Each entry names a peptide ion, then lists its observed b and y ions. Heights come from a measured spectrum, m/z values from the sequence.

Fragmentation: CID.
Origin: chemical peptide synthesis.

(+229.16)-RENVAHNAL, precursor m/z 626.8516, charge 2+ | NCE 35
561.304 ... 100 b8++ | 525.786 ... 99 b7++ | 468.764 ... 37 b6++ | 799.462 ... 21 b5 | 454.241 ... 16 y4 | 728.425 ... 9 b4 |
936.521 ... 8 b6 | 386.271 ... 7 b1 | 515.314 ... 7 b2 | 738.389 ... 5 y7 | 317.182 ... 2 y3 | 369.698 ... 2 y7++ |
400.235 ... 1 b5++ | 867.432 ... 1 y8

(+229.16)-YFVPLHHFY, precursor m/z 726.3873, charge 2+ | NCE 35
635.850 ... 100 b8++ | 562.316 ... 59 b7++ | 986.566 ... 43 b6 | 466.208 ... 23 y3 | 639.370 ... 23 b3 | 849.507 ... 20 b5 |
493.787 ... 19 b6++ | 540.302 ... 9 b2 | 813.404 ... 9 y6 | 407.206 ... 7 y6++ | 329.150 ... 5 y2 | 1123.625 ... 5 b7 |
603.267 ... 4 y4 | 393.234 ... 3 b1 | 302.137 ... 2 y4++ | 358.679 ... 2 y5++ | 912.473 ... 2 y7 | 1059.541 ... 2 y8 |
530.274 ... 1 y8++ | 736.423 ... 1 b4

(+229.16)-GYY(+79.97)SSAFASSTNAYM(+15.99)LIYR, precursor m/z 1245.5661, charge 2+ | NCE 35
1156.491 ... 100 b8 | 1243.523 ... 100 b9 | 1085.454 ... 89 b7 | 938.386 ... 63 b6 | 899.427 ... 41 y16++ | 1334.641 ... 39 y11 |
780.317 ... 35 b4 | 693.285 ... 34 b3 | 867.349 ... 34 b5 | 1616.683 ... 32 b13 | 945.486 ... 31 y7 | 1431.603 ... 30 b11 |
1405.678 ... 28 y12 | 1059.529 ... 26 y8 | 874.449 ... 25 y6 | 451.266 ... 24 y3 | 1779.746 ... 24 b14 | 1247.609 ... 23 y10 |
1545.646 ... 23 b12 | 1552.746 ... 19 y13 | 711.386 ... 16 y5 | 1160.577 ... 16 y9 | 338.182 ... 14 y2 | 1926.782 ... 14 b15 |
1623.784 ... 13 y14 | 564.350 ... 12 y4 | 1797.848 ... 12 y16 | 2039.866 ... 12 b16 | 1330.555 ... 11 b10 | 450.255 ... 10 b2 |
855.911 ... 10 y15++ | 776.877 ... 9 y13++ | 1710.816 ... 9 y15 | 812.395 ... 6 y14++ | 580.792 ... 5 y9++ | 703.343 ... 5 y12++ |
1020.942 ... 5 y17++ | 667.824 ... 4 y11++ | 1102.474 ... 3 y18++ | 624.308 ... 1 y10++

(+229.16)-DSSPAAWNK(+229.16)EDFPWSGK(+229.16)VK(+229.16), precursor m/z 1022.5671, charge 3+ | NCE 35
830.423 ... 100 b11++ | 703.932 ... 34 y8++ | 1406.856 ... 27 y8 | 1259.788 ... 19 y7 | 1004.595 ... 15 y11++ | 630.397 ... 14 y7++ |
1361.252 ... 12 y18++ | 772.909 ... 11 b10++ | 889.624 ... 11 y4 | 1154.656 ... 11 y13++ | 1659.838 ... 11 b11 | 758.388 ... 10 b6 |
903.957 ... 10 b12++ | 944.468 ... 9 b7 | 345.197 ... 8 b1 | 376.276 ... 8 y1 | 976.656 ... 8 y5 | 1296.178 ... 8 b17++ |
687.351 ... 7 b5 | 832.602 ... 7 y3 | 952.483 ... 7 b13++ | 1061.617 ... 7 y12++ | 1345.713 ... 7 b18++ | 488.831 ... 6 y5++ |
708.388 ... 6 b9++ | 1162.735 ... 6 y6 | 519.261 ... 5 b3 | 761.445 ... 4 y9++ | 1045.523 ... 4 b14++ | 1058.510 ... 4 b8 |
1317.736 ... 4 y17++ | 1521.883 ... 4 y9 | 432.229 ... 3 b2 | 475.344 ... 3 y2 | 581.871 ... 3 y6++ | 445.315 ... 2 y4++ |
825.966 ... 2 y10++ | 1225.694 ... 2 y15++ | 1274.220 ... 2 y16++ | 1415.768 ... 2 b9 | 1544.811 ... 2 b10 | 1650.926 ... 2 y10 |
1806.906 ... 2 b12 | 416.805 ... 1 y3++ | 1089.039 ... 1 b15++ | 1190.175 ... 1 y14++

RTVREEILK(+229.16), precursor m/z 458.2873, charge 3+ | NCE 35
608.877 ... 100 y8++ | 376.276 ... 87 y1 | 386.209 ... 62 b6++ | 489.360 ... 61 y2 | 442.751 ... 44 b7++ | 602.444 ... 35 y3 |
508.819 ... 33 y6++ | 558.353 ... 23 y7++ | 321.688 ... 16 b5++ | 499.293 ... 16 b8++ | 430.768 ... 13 y5++ | 257.166 ... 10 b4++ |
357.224 ... 10 b3 | 513.326 ... 7 b4 | 731.486 ... 7 y4 | 245.184 ... 5 y2++ | 860.529 ... 5 y5 | 188.642 ... 3 y1++ |
301.726 ... 3 y3++ | 366.247 ... 3 y4++ | 258.156 ... 2 b2 | 642.368 ... 2 b5 | 771.411 ... 2 b6

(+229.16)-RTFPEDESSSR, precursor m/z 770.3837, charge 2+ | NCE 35
975.510 ... 100 b6 | 565.258 ... 93 y5 | 436.215 ... 23 y4 | 680.285 ... 19 y6 | 1154.496 ... 18 y10 | 860.483 ... 17 b5 |
1104.552 ... 16 b7 | 488.258 ... 12 b6++ | 683.328 ... 11 b10++ | 731.440 ... 10 b4 | 906.380 ... 8 y8 | 386.271 ... 7 b1 |
634.387 ... 7 b3 | 1053.448 ... 7 y9 | 1365.648 ... 6 b10 | 552.780 ... 3 b7++ | 487.319 ... 2 b2 | 639.812 ... 2 b9++ |
340.646 ... 1 y6++ | 349.183 ... 1 y3 | 1278.616 ... 1 b9

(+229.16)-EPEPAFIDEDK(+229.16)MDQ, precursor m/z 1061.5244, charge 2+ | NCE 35
988.490 ... 100 b13++ | 750.402 ... 33 y4 | 1372.647 ... 30 b10 | 1128.578 ... 29 b8 | 1763.836 ... 28 y13 | 1537.741 ... 27 y11 |
994.471 ... 26 y6 | 585.308 ... 22 b3 | 865.429 ... 20 y5 | 1013.551 ... 19 b7 | 359.213 ... 16 b1 | 930.976 ... 14 b12++ |
1109.498 ... 12 y7 | 1222.582 ... 11 y8 | 769.374 ... 10 y11++ | 1369.651 ... 10 y9 | 882.422 ... 8 y13++ | 900.466 ... 8 b6 |
753.398 ... 7 b5 | 1257.620 ... 4 b9 | 456.266 ... 2 b2 | 682.361 ... 1 b4 | 685.329 ... 1 y9++ | 1440.688 ... 1 y10